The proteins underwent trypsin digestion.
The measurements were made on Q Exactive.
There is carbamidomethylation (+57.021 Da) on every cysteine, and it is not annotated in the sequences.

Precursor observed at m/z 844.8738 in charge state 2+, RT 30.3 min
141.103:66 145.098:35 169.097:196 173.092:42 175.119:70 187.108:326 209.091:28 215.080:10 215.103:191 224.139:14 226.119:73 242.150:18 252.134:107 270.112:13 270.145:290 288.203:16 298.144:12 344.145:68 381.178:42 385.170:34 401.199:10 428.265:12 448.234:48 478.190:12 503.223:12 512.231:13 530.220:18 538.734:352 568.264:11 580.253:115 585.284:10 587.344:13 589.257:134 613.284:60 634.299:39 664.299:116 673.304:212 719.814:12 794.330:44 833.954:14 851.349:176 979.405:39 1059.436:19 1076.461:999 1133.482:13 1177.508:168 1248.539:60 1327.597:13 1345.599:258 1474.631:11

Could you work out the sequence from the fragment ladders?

Neutral precursor mass: 1687.733 Da, from m/z 844.8738 at charge 2+.

Reading the y ions from the C-terminus, with water plus a proton (19.018) as the start:
y1 175.119: +156.101 = R
y2 288.203: +113.084 = L/I
y3 448.234: +160.031 = C(+57.02)
y(n) 634.299: +186.065 = possibly W, or A + D, or E + G
y(n) 794.330: +160.031 = C(+57.02)
y(n) 851.349: +57.019 = G
y(n) 979.405: +128.056 = Q
y(n) 1076.461: +97.056 = P
y(n) 1177.508: +101.047 = T
y(n) 1248.539: +71.031 = A
y(n) 1345.599: +97.060 = P
y(n) 1474.631: +129.032 = E
MH+ exceeds the last y ion by 214.11, corresponding to possibly D + V

The b ions, taken from the N-terminus, build up from a proton (1.007):
b2 215.103: +214.096 = possibly D + V
b3 344.145: +129.042 = E
b5 512.231: +168.086 = possibly A + P
b6 613.284: +101.053 = T

Putting the steps together: <214.096>EPATPQGC<186.065>CLR. This is not a full sequence. Leu and Ile weigh the same, so both are written L.

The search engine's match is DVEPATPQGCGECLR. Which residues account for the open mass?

DV weighs 214.095, for the gap of 214.096.
GE weighs 186.064, for the gap of 186.065.
Total: 1687.729 Da calculated, 1687.733 Da from the precursor.

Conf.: almost certain
Peaks accounted for: 175.12 -> y1 +R, 288.20 -> y2 +L, 448.23 -> y3 +C, 634.30 -> y5 +GE, 794.33 -> y6 +C, 851.35 -> y7 +G, 979.41 -> y8 +Q, 1076.46 -> y9 +P, 538.73 -> y9^2+, 1177.51 -> y10 +T, 589.26 -> y10^2+, 1248.54 -> y11 +A, 1345.60 -> y12 +P, 673.30 -> y12^2+, 1474.63 -> y13 +E, 215.10 -> b2 +DV, 344.15 -> b3 +E, 512.23 -> b5 +PA, 613.28 -> b6 +T, 1059.44 -> y9-17, 530.22 -> y9-17^2+, 580.25 -> y10-18^2+, 1327.60 -> y12-18, 664.30 -> y12-18^2+, 187.11 -> a2, 585.28 -> a6, 141.10 -> int. PA-28, 145.10 -> int. AT-28, 169.10 -> int. PA, 173.09 -> int. AT, 226.12 -> int. PQ, 252.13 -> int. PAT-18, 270.15 -> int. PAT